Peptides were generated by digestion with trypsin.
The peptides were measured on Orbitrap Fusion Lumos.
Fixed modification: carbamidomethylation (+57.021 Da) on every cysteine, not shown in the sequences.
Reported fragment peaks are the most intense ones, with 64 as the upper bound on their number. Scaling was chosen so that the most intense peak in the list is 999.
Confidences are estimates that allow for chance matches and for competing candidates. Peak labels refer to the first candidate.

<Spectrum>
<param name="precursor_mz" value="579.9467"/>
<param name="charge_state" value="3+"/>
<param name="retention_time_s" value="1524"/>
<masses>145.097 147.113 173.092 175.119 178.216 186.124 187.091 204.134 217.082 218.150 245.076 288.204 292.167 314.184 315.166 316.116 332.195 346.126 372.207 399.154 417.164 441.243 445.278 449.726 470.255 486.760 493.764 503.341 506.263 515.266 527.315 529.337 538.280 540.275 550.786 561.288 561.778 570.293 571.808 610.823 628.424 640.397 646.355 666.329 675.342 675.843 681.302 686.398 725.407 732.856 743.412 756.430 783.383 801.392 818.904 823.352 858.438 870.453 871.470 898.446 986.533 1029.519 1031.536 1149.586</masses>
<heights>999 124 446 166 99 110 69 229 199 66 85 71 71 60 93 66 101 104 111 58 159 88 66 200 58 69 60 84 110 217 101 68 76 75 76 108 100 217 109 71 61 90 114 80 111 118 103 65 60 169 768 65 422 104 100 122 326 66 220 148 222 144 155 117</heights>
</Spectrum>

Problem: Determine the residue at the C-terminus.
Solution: It is lysine (K).

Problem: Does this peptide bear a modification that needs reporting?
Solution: No, nothing to report.

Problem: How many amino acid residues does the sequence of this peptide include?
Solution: Its length is 16 residues.

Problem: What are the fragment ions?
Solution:
y(1)+ 147.113
y(2)+ 204.134
y(3)+ 332.195
y(4)+ 445.278
y(6)+ 646.355
y(7)+ 743.412
y(7)++ 372.207
y(8)+ 858.438
y(9)+ 986.533
y(9)++ 493.764
y(10)+ 1149.586
y(11)++ 610.823
y(12)++ 675.342
y(13)++ 732.856
y(14)++ 783.383
y(15)++ 818.904
b(2)+ 173.092
y(2)-H2O+ 186.124
y(3)-H2O+ 314.184
y(3)-NH3+ 315.166
y(7)-H2O+ 725.407
y(12)-H2O++ 666.329
a(2)+ 145.097
TD internal 217.082
DE internal 245.076
YK internal 292.167
DEA internal 316.116
TDE internal 346.126
ATDE internal 417.164
y(12)++ iso1 675.843

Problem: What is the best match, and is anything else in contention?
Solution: {"TATDEAYKDPSNLQGK": "99%"}

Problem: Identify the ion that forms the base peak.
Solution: The peak at m/z 145.097 belongs to a(2)+, i.e. the first 2 residues (TA), charge 1+, minus CO.

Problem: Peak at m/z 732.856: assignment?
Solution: That peak, m/z 732.856, is y(13)++: the last 13 residues (DEAYKDPSNLQGK), charge 2+.